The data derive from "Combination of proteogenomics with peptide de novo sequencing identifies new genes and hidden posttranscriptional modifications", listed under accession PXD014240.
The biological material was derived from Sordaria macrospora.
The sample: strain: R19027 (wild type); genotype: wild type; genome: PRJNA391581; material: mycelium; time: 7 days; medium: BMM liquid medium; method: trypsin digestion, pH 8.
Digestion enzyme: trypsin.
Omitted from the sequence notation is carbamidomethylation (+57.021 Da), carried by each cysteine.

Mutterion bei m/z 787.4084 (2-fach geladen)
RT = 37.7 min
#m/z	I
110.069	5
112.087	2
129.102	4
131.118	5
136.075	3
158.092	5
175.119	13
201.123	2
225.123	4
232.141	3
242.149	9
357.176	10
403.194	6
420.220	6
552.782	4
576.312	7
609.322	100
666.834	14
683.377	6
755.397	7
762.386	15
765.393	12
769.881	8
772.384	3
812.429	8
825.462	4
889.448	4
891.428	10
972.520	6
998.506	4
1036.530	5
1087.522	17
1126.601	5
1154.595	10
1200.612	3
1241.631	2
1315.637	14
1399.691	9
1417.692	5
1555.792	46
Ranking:
1. LQDIGREWGVSTGR, 99%
Elemental formula: C67H108N22O22; Calculated monoisotopic mass: 1572.8009 Da; Mass error: +0.9 ppm; Matched intensity: 71%; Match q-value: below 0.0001; Precursor neutral mass: 1572.802 Da; Order not shown by the fragments: L1-Q2, G5-R6, G9-V10
Identified fragments: immonium R-NH3 (112.087); y1-NH3 (158.092); y1 (175.119); b2-NH3 (225.123); y2 (232.141); b2 (242.149); b3 (357.176); y4-NH3 (403.194); y4 (420.220); y10++ (552.782); y6 (576.312); y11++ (609.322); y12++ (666.834); b6 (683.377); y7 (762.386); b7 (812.429); y8 (891.428); b8 (998.506); y10-NH3 (1087.522); a10 (1126.601); b10 (1154.595); y11-NH3 (1200.612); b11 (1241.631); y12-NH3 (1315.637); b13 (1399.691)